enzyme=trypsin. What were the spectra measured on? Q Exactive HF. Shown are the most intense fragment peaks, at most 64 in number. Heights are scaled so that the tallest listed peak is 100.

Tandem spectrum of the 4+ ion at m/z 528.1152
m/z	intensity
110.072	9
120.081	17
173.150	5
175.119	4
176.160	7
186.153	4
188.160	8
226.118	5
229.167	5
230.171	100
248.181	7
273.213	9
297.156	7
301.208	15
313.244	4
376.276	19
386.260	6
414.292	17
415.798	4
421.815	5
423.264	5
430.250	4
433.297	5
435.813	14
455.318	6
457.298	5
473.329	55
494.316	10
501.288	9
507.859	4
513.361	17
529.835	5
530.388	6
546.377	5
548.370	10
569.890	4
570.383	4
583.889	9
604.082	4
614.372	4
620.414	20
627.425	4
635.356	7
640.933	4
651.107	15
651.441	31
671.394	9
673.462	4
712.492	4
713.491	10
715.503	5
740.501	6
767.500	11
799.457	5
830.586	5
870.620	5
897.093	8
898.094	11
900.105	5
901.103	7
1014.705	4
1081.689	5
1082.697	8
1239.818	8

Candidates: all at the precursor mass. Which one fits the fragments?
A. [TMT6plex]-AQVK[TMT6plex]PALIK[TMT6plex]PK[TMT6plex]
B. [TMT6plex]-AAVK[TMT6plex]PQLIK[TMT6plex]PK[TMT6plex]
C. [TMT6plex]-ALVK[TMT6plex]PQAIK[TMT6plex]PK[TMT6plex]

Answer: C ([TMT6plex]-ALVK[TMT6plex]PQAIK[TMT6plex]PK[TMT6plex]).

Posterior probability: 99%
Fragment assignments: tag ion (230.17) | y2 (473.33) | y7 2+ (620.41) | y1 (376.28) | b2 (414.29) | b3 (513.36) | b1 (301.21) | b4 2+ (435.81) | internal PQAIK[TMT6plex] (767.50) | b6 2+ (548.37) | b7 2+ (583.89) | a1 (273.21) | y7 (1239.82) | internal PQA (297.16) | y2-H2O (455.32) | y3 (830.59) | b9 3+ (546.38) | b4 (870.62) | y3 2+ (415.80) | y5 (1014.71) | y5 2+ (507.86)